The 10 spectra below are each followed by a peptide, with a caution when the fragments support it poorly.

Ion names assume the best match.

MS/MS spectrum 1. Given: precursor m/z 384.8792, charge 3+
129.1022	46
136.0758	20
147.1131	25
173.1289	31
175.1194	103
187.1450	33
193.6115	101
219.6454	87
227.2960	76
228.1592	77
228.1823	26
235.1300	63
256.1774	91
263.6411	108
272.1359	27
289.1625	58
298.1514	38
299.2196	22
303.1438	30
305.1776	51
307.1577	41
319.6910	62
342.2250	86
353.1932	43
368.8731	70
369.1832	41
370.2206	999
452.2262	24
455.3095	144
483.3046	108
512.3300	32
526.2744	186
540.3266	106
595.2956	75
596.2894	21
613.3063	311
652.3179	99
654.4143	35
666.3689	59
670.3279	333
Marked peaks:
ion	m/z
b3	370.2206
y7	670.3279
y6	613.3063
y5	526.2744
a4	455.3095
y5^2	263.6411
b4	483.3046
b5	540.3266
y1	175.1194
y3^2	193.6115
y7-H2O	652.3179
b2	256.1774
a3	342.2250
y6-H2O	595.2956
y4^2	235.1300
b7-H2O	666.3689
y2	289.1625
b6-H2O^2	305.1776
b3-NH3	353.1932
y6^2	307.1577
y6-H2O^2	298.1514
a5	512.3300
y2-NH3	272.1359
a2	228.1823
y4-NH3	452.2262
Ranking:
#1 RVNIGSGT[-18.0106]PNR, very likely, 85%
Elemental formula: C47H81N19O15 | Order not fixed by the main ion series: R1-V2

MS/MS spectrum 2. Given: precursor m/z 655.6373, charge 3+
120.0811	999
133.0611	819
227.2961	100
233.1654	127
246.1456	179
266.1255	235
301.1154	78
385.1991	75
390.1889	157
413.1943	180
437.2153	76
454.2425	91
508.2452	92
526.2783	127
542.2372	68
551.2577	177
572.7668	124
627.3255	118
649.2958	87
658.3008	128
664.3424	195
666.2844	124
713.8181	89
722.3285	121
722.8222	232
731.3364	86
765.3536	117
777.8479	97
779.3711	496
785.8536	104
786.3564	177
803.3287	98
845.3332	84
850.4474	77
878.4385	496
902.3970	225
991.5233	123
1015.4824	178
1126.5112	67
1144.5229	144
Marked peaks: none made
Ranking: unknown

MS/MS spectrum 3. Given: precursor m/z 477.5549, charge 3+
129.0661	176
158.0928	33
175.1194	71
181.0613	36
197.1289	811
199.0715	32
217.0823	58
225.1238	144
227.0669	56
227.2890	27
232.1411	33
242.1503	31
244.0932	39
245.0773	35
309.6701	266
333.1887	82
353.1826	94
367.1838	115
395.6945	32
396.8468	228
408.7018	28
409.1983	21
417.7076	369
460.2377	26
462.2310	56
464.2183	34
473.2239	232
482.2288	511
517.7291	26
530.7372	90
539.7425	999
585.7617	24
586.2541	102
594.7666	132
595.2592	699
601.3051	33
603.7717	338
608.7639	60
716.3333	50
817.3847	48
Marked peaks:
ion	m/z
y9^2	539.7425
a2	197.1289
y10-NH3^2	595.2592
y8^2	482.2288
y7^2	417.7076
y10^2	603.7717
y5^2	309.6701
y8-H2O^2	473.2239
b2	225.1238
y10-H2O^2	594.7666
y6^2	367.1838
b3	353.1826
y9-H2O^2	530.7372
y3	333.1887
y1	175.1194
TD internal	217.0823
DE-H2O internal	227.0669
y4	462.2310
y6-NH3	716.3333
y7-NH3	817.3847
QD internal	244.0932
DE internal	245.0773
y5-NH3	601.3051
y1-NH3	158.0928
y2	232.1411
TD-H2O internal	199.0715
IQ internal	242.1503
y7-H2O^2	408.7018
y7-NH3^2	409.1983
Ranking:
#1 [-18.0106]-EIQDETDRETGR, likely, 75%

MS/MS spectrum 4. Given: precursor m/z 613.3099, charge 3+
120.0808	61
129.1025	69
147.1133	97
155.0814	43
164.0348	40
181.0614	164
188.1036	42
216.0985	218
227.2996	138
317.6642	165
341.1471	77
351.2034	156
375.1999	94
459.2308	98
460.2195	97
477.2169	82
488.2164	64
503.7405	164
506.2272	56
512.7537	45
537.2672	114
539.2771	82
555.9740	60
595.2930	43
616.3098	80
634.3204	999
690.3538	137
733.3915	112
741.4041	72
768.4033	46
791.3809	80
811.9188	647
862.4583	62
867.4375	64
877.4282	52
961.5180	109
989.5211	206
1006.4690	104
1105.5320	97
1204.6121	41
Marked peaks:
ion	m/z
y6	634.3204
y15^2	811.9188
b2	216.0985
y6^2	317.6642
b9^2	503.7405
y3	351.2034
y13^2	690.3538
y5	537.2672
y7	733.3915
b9	1006.4690
b4	459.2308
b10	1105.5320
y1	147.1133
y6-H2O	616.3098
PGEG internal	341.1471
y1-H2O	129.1025
y16-NH3^2	867.4375
PGEGF internal	488.2164
immonium F	120.0808
b8	877.4282
y14^2	768.4033
PG internal	155.0814
a2	188.1036
b11	1204.6121
Ranking:
#1 SQSRPPAH[+15.9949]EVVPGEGFK, toss-up, 55%
#2 SQSRP[+15.9949]PAHEVVPGEGFK, long shot, 10%
#3 SQSRPP[+15.9949]AHEVVPGEGFK, long shot, 10%
The peaks do not settle the modification site.

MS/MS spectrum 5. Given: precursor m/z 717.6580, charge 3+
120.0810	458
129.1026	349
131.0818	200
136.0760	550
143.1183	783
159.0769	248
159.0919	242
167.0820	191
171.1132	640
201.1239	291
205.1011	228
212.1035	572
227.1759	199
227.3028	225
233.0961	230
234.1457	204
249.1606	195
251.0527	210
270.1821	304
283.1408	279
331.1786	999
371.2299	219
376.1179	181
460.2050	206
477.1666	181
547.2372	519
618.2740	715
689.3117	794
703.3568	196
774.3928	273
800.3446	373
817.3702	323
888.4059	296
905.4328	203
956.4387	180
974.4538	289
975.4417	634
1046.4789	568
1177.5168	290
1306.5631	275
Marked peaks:
ion	m/z
y7	689.3117
a2	143.1183
y6	618.2740
b2	171.1132
y10	975.4417
y11	1046.4789
y5	547.2372
y8-NH3	800.3446
y1-H2O	129.1026
y8	817.3702
b3	270.1821
y9	888.4059
VT internal	201.1239
y12	1177.5168
b9	974.4538
y13	1306.5631
AS internal	159.0769
TM internal	233.0961
TM-CO internal	205.1011
b4	371.2299
y4	460.2050
y2	234.1457
AS-CO internal	131.0818
MED internal	376.1179
TMED internal	477.1666
b9-H2O	956.4387
Ranking:
#1 GLVTMEDVEMASAQAASED[-18.0106]SK, toss-up, 40%
#2 GLVTMEDVEMASAQAASE[-18.0106]DSK, long shot, 35%
#3 GLVTMEDVEMASAQAAS[-18.0106]EDSK, long shot, 10%
The peaks do not settle the modification site.

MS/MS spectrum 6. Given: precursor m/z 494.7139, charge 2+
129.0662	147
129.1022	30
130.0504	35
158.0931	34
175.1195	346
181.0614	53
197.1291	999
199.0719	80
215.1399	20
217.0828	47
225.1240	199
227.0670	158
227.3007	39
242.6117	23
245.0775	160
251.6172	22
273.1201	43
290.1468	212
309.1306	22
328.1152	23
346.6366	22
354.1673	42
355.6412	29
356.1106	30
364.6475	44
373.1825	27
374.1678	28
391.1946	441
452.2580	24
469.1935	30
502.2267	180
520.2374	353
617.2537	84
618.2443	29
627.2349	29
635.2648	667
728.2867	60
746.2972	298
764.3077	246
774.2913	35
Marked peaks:
ion	m/z
a2	197.1291
y5	635.2648
y3	391.1946
y4	520.2374
y1	175.1195
y6-H2O	746.2972
y6	764.3077
y2	290.1468
b2	225.1240
y4-H2O	502.2267
ED internal	245.0775
ED-H2O internal	227.0670
y5-H2O	617.2537
TD-H2O internal	199.0719
TD internal	217.0828
y2-NH3	273.1201
b3	354.1673
y1-NH3	158.0931
b4	469.1935
y5-NH3	618.2443
y3-NH3	374.1678
y3-H2O	373.1825
y4-H2O^2	251.6172
y5-H2O^2	309.1306
Ranking:
#1 [-18.0106]-EIEDETDR, likely, 75%

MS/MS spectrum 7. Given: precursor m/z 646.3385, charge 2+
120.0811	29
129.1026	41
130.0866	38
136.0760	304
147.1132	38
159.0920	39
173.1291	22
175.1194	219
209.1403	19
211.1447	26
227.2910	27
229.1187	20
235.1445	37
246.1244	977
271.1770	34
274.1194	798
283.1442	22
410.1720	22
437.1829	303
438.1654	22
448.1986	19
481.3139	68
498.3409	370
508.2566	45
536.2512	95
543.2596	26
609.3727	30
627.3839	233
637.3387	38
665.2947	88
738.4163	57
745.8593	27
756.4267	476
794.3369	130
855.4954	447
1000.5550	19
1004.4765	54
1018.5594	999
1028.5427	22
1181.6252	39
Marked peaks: none made
Ranking: not identified

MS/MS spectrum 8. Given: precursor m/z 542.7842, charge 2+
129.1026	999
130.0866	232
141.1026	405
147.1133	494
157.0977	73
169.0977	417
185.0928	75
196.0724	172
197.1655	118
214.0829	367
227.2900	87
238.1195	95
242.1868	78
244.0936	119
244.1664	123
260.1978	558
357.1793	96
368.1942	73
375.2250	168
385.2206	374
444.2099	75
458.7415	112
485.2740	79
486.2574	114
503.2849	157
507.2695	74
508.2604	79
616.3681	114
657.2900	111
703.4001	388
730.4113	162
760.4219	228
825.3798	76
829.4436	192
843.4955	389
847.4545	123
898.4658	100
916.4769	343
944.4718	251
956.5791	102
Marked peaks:
ion	m/z
y1-H2O	129.1026
y2	260.1978
y1	147.1133
b2	169.0977
a2	141.1026
y6	703.4001
S[-18.0106]SG internal	214.0829
y9	916.4769
y1-NH3	130.0866
y7	760.4219
y8-H2O	829.4436
S[-18.0106]SG-H2O internal	196.0724
y3	375.2250
y4	503.2849
y8	847.4545
QD internal	244.0936
y4-NH3	486.2574
y5	616.3681
y9^2	458.7415
y9-H2O	898.4658
IQD internal	357.1793
b3	238.1195
y4-H2O	485.2740
y2-H2O	242.1868
b9	825.3798
SIQD internal	444.2099
y10^2	507.2695
Ranking:
#1 APS[-18.0106]SGSIQDLK, likely, 70%
#2 APSS[-18.0106]GSIQDLK, long shot, 20%
The peaks do not settle the modification site.

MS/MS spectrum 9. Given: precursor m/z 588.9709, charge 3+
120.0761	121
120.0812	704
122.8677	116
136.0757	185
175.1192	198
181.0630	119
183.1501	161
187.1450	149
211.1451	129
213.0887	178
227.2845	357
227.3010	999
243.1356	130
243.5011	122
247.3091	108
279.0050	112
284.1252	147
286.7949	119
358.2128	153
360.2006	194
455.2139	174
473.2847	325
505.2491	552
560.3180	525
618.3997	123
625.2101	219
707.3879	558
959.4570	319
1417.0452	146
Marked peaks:
ion	m/z
immonium F	120.0812
y6	707.3879
b4	505.2491
y5	560.3180
y4	473.2847
b8	959.4570
y1	175.1192
y3	360.2006
PIED internal	455.2139
PI-CO internal	183.1501
b3	358.2128
IE internal	243.1356
PI internal	211.1451
Ranking:
#1 PFLM[+15.9949]PIEDVFSIQGR, near certain, 98%
Elemental formula: C81H125N19O23S | Order not fixed by the main ion series: P1-L3, P5-D8, Q13-G14

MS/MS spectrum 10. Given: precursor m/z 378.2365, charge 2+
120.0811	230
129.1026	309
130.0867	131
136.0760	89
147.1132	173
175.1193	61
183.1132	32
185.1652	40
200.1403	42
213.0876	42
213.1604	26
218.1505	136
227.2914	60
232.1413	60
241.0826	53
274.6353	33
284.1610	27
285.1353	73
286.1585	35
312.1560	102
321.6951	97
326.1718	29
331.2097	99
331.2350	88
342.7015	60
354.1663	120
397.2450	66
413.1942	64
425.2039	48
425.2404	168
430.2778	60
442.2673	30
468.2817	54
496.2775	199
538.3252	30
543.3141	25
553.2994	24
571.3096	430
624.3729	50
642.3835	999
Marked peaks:
ion	m/z
y6	642.3835
y1-H2O	129.1026
y1	147.1132
b4	425.2404
y2	218.1505
y1-NH3	130.0867
VTE[-18.0106] internal	312.1560
y6^2	321.6951
y3	331.2350
a4	397.2450
y6-H2O	624.3729
TE[-18.0106] internal	213.0876
y2-H2O	200.1403
a2	185.1652
b5	538.3252
y4	442.2673
TE[-18.0106]L internal	326.1718
b2	213.1604
y5	543.3141
Ranking:
#1 IVTE[-18.0106]LAK, toss-up, 50%
#2 IVT[-18.0106]ELAK, toss-up, 40%
The peaks do not settle the modification site.

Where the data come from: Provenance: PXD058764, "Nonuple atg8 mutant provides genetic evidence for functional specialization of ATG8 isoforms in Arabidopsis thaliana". The sample was taken from Arabidopsis thaliana. Conditions of this sample: strain: Col-0; material: seedlings, 7-day-old; extract: streptavidin pull-down of biotinylated proteins, on-bead trypsin digest. Cleaved with trypsin. Acquisition: HCD on Orbitrap Exploris 480.